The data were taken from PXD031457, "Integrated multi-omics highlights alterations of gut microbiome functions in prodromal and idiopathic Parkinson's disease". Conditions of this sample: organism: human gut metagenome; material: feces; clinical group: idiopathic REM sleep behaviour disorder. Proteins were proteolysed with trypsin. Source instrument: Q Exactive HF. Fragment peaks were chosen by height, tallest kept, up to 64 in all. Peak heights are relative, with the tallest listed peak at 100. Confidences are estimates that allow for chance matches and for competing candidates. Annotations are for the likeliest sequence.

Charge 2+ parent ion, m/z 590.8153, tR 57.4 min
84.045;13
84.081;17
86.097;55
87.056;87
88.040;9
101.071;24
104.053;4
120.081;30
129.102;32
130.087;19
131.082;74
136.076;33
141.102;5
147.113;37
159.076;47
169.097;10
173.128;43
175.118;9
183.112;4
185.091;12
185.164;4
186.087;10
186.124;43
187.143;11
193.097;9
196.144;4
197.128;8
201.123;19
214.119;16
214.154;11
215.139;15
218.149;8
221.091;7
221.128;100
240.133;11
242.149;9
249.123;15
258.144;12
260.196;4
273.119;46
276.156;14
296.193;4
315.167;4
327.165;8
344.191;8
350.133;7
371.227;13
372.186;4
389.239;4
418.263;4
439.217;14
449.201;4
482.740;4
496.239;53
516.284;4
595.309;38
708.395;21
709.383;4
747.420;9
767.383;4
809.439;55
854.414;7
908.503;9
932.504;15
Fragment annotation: [(147.113, "y1 +K"), (276.156, "y2 +E"), (439.217, "y3 +Y"), (496.239, "y4 +G"), (595.309, "y5 +V"), (708.395, "y6 +L"), (809.439, "y7 +T"), (908.503, "y8 +V"), (159.076, "b2 +SA"), (273.119, "b3 +N"), (372.186, "b4 +V"), (129.102, "y1-H2O"), (130.087, "y1-NH3"), (258.144, "y2-H2O"), (131.082, "a2"), (344.191, "a4"), (173.128, "int VT-CO"), (183.112, "int VT-H2O"), (186.087, "int AN"), (186.124, "int NV-CO"), (187.143, "int TL-CO"), (193.097, "int GY-CO"), (197.128, "int TL-H2O"), (201.123, "int VT"), (214.119, "int NV"), (215.139, "int TL"), (221.091, "int GY"), (315.167, "int NVT"), (350.133, "int GYE"), (371.227, "int TLVG"), (449.201, "int VGYE"), (84.045, "immonium E-H2O"), (84.081, "immonium K-NH3"), (86.097, "immonium L/I"), (87.056, "immonium N"), (136.076, "immonium Y")]
Peptide matches:
#1 SANVTLVGYEK | 99%
PTMs: none
Elemental formula: C52H85N13O18
Mass error: +2.1 ppm
Neutral mass: 1179.616 Da